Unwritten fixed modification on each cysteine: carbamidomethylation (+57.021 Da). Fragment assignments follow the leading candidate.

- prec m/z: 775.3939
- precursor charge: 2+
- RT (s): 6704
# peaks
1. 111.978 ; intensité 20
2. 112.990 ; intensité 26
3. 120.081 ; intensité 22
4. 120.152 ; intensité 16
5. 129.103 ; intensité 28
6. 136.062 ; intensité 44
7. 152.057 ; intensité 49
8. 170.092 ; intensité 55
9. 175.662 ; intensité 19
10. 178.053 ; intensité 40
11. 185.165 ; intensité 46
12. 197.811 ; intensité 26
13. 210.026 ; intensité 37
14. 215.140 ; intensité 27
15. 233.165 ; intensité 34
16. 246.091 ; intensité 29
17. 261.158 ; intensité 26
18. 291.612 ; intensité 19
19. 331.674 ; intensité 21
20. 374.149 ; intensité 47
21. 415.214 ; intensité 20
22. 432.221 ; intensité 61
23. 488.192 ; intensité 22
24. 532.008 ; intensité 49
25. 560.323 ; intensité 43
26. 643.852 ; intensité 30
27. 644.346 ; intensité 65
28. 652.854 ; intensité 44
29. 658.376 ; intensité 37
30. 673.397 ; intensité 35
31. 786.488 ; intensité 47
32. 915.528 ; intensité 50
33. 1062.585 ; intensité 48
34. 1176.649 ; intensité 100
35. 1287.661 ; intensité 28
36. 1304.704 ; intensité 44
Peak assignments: 120.081 (F immonium); 246.091 (b2); 374.149 (b3); 432.221 (y4); 488.192 (b4); 560.323 (y5); 643.852 (y11-H2O^2); 644.346 (y11-NH3^2); 652.854 (y11^2); 673.397 (y6); 786.488 (y7); 915.528 (y8); 1062.585 (y9); 1176.649 (y10); 1287.661 (y11-NH3); 1304.704 (y11)
Sequences that fit:
1) NMQNFELLKEAGR 0.99
PTMs: none; Calculated monoisotopic mass: 1548.7719 Da; Error: +0.9 ppm; Share of listed intensity explained: 53%; Cleavages seen: 8 of 12; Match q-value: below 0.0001

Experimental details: Species of origin: Staphylococcus aureus. The sample: material: cytoplasmic proteins; method: label-free nanoLC-MS/MS. The proteins underwent trypsin digestion.